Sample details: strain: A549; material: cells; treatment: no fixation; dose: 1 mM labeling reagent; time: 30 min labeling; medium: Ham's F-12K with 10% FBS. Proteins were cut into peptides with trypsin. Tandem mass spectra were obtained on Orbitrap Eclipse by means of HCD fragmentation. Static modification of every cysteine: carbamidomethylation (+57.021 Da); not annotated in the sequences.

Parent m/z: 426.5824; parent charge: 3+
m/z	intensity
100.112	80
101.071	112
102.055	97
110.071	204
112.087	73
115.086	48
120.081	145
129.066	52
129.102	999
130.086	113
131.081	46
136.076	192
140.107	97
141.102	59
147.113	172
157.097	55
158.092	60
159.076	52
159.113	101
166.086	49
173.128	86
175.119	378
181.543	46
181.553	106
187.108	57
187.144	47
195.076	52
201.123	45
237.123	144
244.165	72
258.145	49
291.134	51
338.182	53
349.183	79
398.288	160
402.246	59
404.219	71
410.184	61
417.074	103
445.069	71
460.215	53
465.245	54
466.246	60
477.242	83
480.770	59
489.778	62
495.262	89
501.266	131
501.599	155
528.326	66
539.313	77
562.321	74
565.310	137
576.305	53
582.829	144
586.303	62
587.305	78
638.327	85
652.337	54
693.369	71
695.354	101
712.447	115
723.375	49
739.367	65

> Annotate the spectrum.
147.113 = y1, 244.165 = y2, 528.326 = y4, 712.447 = y5, 489.778 = y7++, 539.313 = y8++, 582.829 = y9++, 201.123 = b2, 129.102 = y1-H2O, 130.086 = y1-NH3, 480.770 = y7-H2O++, 173.128 = a2, 101.071 = immonium Q, 102.055 = immonium E, 110.071 = immonium H, 112.087 = immonium R-NH3

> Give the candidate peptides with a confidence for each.
LSVEHK(prop)QRPK (90%)

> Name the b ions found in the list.
b2.

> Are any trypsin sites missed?
None.